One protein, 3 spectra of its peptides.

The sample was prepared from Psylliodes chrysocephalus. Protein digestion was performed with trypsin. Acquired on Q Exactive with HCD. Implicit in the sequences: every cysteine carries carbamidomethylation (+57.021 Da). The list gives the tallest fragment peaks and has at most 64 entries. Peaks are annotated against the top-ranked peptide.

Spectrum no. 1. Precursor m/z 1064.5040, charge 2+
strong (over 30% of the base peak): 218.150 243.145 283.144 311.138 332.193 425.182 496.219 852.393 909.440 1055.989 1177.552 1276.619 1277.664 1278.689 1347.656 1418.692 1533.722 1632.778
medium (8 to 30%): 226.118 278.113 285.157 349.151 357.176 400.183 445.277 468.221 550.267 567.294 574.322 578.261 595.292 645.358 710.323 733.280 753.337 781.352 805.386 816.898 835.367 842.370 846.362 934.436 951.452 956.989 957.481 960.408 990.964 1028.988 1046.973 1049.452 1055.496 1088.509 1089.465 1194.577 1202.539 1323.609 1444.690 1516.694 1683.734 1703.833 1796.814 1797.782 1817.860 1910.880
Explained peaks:
| m/z | ion |
|---|---|
| 218.150 | y2 |
| 332.193 | y3 |
| 445.277 | y4 |
| 574.322 | y5 |
| 645.358 | y6 |
| 805.386 | y7 |
| 934.436 | y8 |
| 1049.452 | y9 |
| 1177.552 | y10 |
| 1276.619 | y11 |
| 1347.656 | y12 |
| 1418.692 | y13 |
| 1533.722 | y14 |
| 1632.778 | y15 |
| 816.898 | y15++ |
| 1703.833 | y16 |
| 1817.860 | y17 |
| 909.440 | y17++ |
| 990.964 | y18++ |
| 311.138 | b2 |
| 425.182 | b3 |
| 496.219 | b4 |
| 595.292 | b5 |
| 710.323 | b6 |
| 781.352 | b7 |
| 852.393 | b8 |
| 951.452 | b9 |
| 1194.577 | b11 |
| 1323.609 | b12 |
| 1683.734 | b15 |
| 842.370 | b15++ |
| 1796.814 | b16 |
| 1516.694 | y14-NH3 |
| 578.261 | b5-NH3 |
| 835.367 | b8-NH3 |
| 283.144 | a2 |
| 468.221 | a4 |
| 567.294 | a5 |
| 1055.496 | prec-H2O++ |
| 1055.989 | prec-NH3++ |
| 243.145 | internal NK |
| 278.113 | internal YN |
| 285.157 | internal NAV |
| 349.151 | internal YNA |
| 357.176 | internal ELN |
| 400.183 | internal NAVD |
Possible peptides:
1) FYNAVDAAVKDECAELNKA (almost certain, 99%)

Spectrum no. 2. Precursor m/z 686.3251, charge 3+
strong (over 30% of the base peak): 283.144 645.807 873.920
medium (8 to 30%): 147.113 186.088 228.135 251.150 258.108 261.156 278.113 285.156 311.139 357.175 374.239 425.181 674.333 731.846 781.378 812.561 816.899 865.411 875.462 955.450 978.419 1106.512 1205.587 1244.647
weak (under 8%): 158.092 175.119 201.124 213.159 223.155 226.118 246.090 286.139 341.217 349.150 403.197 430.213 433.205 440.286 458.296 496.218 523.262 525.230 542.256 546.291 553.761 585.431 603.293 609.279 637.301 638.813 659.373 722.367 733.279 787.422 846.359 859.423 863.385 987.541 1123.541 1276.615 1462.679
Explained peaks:
| m/z | ion |
|---|---|
| 147.113 | y1 |
| 261.156 | y2 |
| 374.239 | y3 |
| 863.385 | y7 |
| 978.419 | y8 |
| 1106.512 | y9 |
| 553.761 | y9++ |
| 1205.587 | y10 |
| 603.293 | y10++ |
| 1276.615 | y11 |
| 638.813 | y11++ |
| 674.333 | y12++ |
| 1462.679 | y13 |
| 731.846 | y13++ |
| 781.378 | y14++ |
| 816.899 | y15++ |
| 873.920 | y16++ |
| 955.450 | y17++ |
| 637.301 | y17+++ |
| 311.139 | b2 |
| 425.181 | b3 |
| 496.218 | b4 |
| 846.359 | y7-NH3 |
| 865.411 | y16-NH3++ |
| 283.144 | a2 |
| 158.092 | internal NA-CO |
| 186.088 | internal NA |
| 228.135 | internal LN |
| 258.108 | internal DAA |
| 278.113 | internal YN |
| 285.156 | internal NAV |
| 286.139 | internal AVD |
| 349.150 | internal YNA |
| 357.175 | internal ELN |
Possible peptides:
1) FYNAVDAAVKDECAELNK (almost certain, 99%)

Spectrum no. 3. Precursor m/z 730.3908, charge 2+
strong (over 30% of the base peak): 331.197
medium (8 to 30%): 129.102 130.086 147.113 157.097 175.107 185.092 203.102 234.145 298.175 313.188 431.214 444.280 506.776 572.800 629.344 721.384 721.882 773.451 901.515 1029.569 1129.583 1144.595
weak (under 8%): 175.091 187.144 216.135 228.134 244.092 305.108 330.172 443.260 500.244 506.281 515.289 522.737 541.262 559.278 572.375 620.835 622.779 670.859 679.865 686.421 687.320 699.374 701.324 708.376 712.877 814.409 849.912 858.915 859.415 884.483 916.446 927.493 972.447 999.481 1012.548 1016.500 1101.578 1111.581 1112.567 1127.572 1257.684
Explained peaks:
| m/z | ion |
|---|---|
| 147.113 | y1 |
| 234.145 | y2 |
| 331.197 | y3 |
| 444.280 | y4 |
| 572.375 | y5 |
| 686.421 | y6 |
| 773.451 | y7 |
| 901.515 | y8 |
| 1029.569 | y9 |
| 515.289 | y9++ |
| 1144.595 | y10 |
| 572.800 | y10++ |
| 1257.684 | y11 |
| 629.344 | y11++ |
| 679.865 | y12++ |
| 203.102 | b2 |
| 431.214 | b4 |
| 559.278 | b5 |
| 1016.500 | b9 |
| 1129.583 | b10 |
| 129.102 | y1-H2O |
| 130.086 | y1-NH3 |
| 216.135 | y2-H2O |
| 313.188 | y3-H2O |
| 884.483 | y8-NH3 |
| 1012.548 | y9-NH3 |
| 506.281 | y9-H2O++ |
| 506.776 | y9-NH3++ |
| 1127.572 | y10-NH3 |
| 620.835 | y11-NH3++ |
| 670.859 | y12-H2O++ |
| 185.092 | b2-H2O |
| 298.175 | b3-H2O |
| 541.262 | b5-H2O |
| 999.481 | b9-NH3 |
| 500.244 | b9-NH3++ |
| 1111.581 | b10-H2O |
| 1112.567 | b10-NH3 |
| 175.107 | a2 |
| 721.384 | prec-H2O++ |
| 721.882 | prec-NH3++ |
| 244.092 | internal DQ |
| 443.260 | internal SNKL |
Possible peptides:
1) TTIDQQSNKLPSK (almost certain, 99%)

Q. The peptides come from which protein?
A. Uncharacterized protein (PSYICH_LOCUS2365, A0A9P0CK82).

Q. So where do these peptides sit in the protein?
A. TTIDQQSNKLPSK (167-179), FYNAVDAAVKDECAELNK (213-230), FYNAVDAAVKDECAELNKA (213-231).

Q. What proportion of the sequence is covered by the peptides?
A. The covered part amounts to 32 of 231 residues (14%).